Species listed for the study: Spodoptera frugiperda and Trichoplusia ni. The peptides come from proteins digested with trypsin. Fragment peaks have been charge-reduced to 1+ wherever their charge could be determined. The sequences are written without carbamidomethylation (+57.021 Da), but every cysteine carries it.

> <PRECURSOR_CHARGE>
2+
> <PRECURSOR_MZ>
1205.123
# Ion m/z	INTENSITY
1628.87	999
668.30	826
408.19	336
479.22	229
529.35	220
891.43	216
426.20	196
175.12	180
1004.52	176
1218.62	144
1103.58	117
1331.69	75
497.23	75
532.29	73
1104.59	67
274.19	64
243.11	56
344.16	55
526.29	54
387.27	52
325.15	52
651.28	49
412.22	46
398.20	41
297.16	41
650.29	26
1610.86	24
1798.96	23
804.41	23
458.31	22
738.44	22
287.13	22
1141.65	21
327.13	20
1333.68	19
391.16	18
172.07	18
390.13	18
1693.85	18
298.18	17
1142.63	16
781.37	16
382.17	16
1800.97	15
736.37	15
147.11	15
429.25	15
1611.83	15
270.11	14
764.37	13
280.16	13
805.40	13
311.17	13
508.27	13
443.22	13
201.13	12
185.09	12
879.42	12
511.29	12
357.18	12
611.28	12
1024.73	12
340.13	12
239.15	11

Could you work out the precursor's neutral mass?
Evaluating 2 × (m/z − 1.00728) gives 2408.231 Da.

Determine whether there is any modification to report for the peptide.
Affirmative: cyclisation to pyroglutamate on the N-terminus.

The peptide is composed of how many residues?
Length: 23 residues.

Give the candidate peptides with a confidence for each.
1. (-17.03)-QNVTANGLPSLLDVISCDAALVR (prob. 0.99)

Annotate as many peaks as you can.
[(175.12, "y1"), (274.19, "y2"), (387.27, "y3"), (458.31, "y4"), (529.35, "y5"), (804.41, "y7"), (891.43, "y8"), (1004.52, "y9"), (1103.58, "y10"), (1218.62, "y11"), (1331.69, "y12"), (1628.87, "y15"), (1798.96, "y17"), (325.15, "b3"), (426.20, "b4"), (497.23, "b5"), (611.28, "b6"), (668.30, "b7"), (781.37, "b8"), (1610.86, "y15-H2O"), (1611.83, "y15-NH3"), (408.19, "b4-H2O"), (479.22, "b5-H2O"), (650.29, "b7-H2O"), (651.28, "b7-NH3"), (764.37, "b8-NH3"), (297.16, "a3"), (398.20, "a4"), (172.07, "int. NG"), (185.09, "int. PS"), (201.13, "int. VT"), (243.11, "int. ANG"), (280.16, "int. LPS-H2O"), (287.13, "int. TAN"), (298.18, "int. LPS"), (344.16, "int. TANG"), (526.29, "int. PSLLD")]

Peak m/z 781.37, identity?
mz=781.37; ion=b8; description=the first 8 residues (QNVTANGL), charge 1+

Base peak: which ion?
The peak at m/z 1628.87 is assigned to y15, which represents the last 15 residues (PSLLDVISCDAALVR), charge 1+.